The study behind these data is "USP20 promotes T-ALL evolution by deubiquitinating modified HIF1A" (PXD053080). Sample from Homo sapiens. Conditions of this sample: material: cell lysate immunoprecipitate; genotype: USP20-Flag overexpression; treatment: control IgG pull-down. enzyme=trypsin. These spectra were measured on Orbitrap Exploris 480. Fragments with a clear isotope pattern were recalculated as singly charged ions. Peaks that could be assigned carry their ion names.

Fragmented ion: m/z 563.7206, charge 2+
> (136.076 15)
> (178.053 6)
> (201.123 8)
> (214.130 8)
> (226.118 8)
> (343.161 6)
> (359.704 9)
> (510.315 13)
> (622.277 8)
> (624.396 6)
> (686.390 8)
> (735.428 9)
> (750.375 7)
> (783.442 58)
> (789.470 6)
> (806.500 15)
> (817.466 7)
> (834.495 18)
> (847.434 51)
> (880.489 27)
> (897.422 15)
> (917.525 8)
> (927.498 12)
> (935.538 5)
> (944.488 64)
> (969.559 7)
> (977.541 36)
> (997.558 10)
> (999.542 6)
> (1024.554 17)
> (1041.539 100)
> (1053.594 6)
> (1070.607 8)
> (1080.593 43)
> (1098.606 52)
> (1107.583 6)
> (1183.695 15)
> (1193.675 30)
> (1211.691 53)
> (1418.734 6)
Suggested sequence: GEEENMMMR [60%]; else something else [40%]